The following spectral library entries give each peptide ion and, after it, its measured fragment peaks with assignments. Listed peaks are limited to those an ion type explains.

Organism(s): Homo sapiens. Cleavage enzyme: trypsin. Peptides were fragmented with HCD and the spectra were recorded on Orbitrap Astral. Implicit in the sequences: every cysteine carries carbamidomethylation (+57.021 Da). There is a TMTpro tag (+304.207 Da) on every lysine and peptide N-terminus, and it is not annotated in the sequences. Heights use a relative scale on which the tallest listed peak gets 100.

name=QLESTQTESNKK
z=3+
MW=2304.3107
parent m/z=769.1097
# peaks
305.213 38 <cleaved tag>; 405.275 19 <a1>; 433.270 100 <b1>; 542.853 20 <y4^2>; 607.375 38 <y5^2>; 762.430 24 <b4>; 763.106 51 <parent-18^3>; 763.429 27 <parent-17^3>;
772.453 37 <y8^2>; 880.484 27 <y10^2>; 919.495 43 <b11-17^2>; 997.661 22 <y3>
$$$$
Probability: 99%

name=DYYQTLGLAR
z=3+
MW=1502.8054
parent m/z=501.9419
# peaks
136.075 100 <immonium Y>; 143.118 8 <int. LG-28>; 158.093 4 <y1-17>; 171.113 7 <int. LG>; 175.120 10 <y1>; 305.215 5 <cleaved tag>; 359.238 7 <y3>; 370.724 4 <y7-18^2>;
416.259 21 <y4>; 420.242 60 <b1>; 495.937 9 <parent-18^3>; 529.345 19 <y5>; 555.309 9 <a2>; 583.304 39 <b2>; 630.390 26 <y6>; 718.377 7 <a3>;
746.368 13 <b3>; 957.470 7 <b5-18>
$$$$
Probability: 99%

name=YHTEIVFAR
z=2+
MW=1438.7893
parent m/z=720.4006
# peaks
110.071 23 <immonium H>; 112.087 12 <immonium R-17>; 158.094 10 <y1-17>; 175.119 72 <y1>; 229.130 22 <y2-17>; 305.215 37 <cleaved tag>; 368.157 10 <int. HTE>; 409.211 39 <b4-18^2>;
418.216 100 <b4^2>; 440.285 27 <a1>; 465.751 10 <b5-18^2>; 468.277 44 <b1>; 474.757 22 <b5^2>; 492.294 18 <y4>; 524.294 19 <b6^2>; 577.341 19 <a2>;
605.334 10 <b2>; 605.377 62 <y5>; 734.417 15 <y6>; 835.459 70 <y7>; 948.512 20 <b5>; 972.523 48 <y8>
$$$$
Probability: 99%

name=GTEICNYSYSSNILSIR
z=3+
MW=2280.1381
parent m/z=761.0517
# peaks
136.075 100 <immonium Y>; 175.118 30 <y1>; 275.081 14 <int. CN>; 288.202 13 <y2>; 305.215 11 <cleaved tag>; 375.236 17 <y3>; 471.292 14 <y4-17>; 488.322 12 <y4>;
564.332 21 <a3>; 574.312 13 <b3-18>; 592.326 78 <b3>; 705.406 41 <b4>; 715.447 12 <y6>; 802.490 13 <y7>; 837.449 10 <a5>; 865.438 25 <b5>;
871.493 11 <y8-18>; 889.507 54 <y8>; 979.484 23 <b6>; 1052.569 37 <y9>; 1139.604 49 <y10>
$$$$
Probability: 99%

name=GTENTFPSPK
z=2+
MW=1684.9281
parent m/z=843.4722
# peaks
305.216 12 <cleaved tag>; 362.233 7 <b1>; 548.373 100 <y2>; 706.367 6 <b4>; 732.455 56 <y4>; 807.414 25 <b5>; 834.456 14 <parent-18^2>; 879.525 14 <y5>;
926.492 16 <a6>; 954.482 26 <b6>; 1138.564 13 <b8>
$$$$
Probability: 99%